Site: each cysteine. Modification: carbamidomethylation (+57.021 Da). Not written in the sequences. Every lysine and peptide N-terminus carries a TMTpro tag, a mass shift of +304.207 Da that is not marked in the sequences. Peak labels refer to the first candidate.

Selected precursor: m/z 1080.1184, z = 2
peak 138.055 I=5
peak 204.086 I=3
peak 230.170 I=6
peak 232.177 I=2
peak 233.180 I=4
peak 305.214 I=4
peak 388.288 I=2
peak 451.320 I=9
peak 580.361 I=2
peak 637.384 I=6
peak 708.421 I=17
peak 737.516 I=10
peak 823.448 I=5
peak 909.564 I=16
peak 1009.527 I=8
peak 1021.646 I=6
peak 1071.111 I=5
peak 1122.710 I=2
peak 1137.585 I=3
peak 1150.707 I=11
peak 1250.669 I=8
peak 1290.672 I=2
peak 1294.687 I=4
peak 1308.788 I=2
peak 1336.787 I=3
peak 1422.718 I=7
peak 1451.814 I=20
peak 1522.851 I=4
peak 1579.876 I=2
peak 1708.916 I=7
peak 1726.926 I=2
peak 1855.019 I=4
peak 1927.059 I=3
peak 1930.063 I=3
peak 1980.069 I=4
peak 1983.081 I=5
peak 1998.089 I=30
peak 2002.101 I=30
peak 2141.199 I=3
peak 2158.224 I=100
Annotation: y1 +K at 451.320, y2 +E at 580.361, y3 +G at 637.384, y4 +A at 708.421, y5 +N[Deamidated] at 823.448, y6 +W at 1009.527, y7 +Q at 1137.585, y8 +L at 1250.669, y10 +GD at 1422.718, b1 +K at 737.516, b3 +GD at 909.564, b5 +LQ at 1150.707, b6 +W at 1336.787, b7 +N[Deamidated] at 1451.814, b8 +A at 1522.851, b9 +G at 1579.876, b10 +E at 1708.916, a5 at 1122.710, a6 at 1308.788, parent-H2O²⁺ at 1071.111, cleaved tag at 305.214
Call: KGDLQWN[Deamidated]AGEK
P(correct): 0.99
Theoretical neutral mass: 2158.2204 Da | Explained intensity: 41% | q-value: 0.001 | Precursor neutral mass: 2158.222 Da

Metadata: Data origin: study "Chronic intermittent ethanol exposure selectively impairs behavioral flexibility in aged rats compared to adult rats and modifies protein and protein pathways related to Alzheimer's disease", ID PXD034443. The sample was prepared from Rattus norvegicus. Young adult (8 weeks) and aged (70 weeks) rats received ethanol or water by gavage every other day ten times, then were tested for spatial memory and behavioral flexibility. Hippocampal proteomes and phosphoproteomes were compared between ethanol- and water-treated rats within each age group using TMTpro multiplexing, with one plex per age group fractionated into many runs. Proteins were cut into peptides with trypsin. The measurements were made on Q Exactive HF.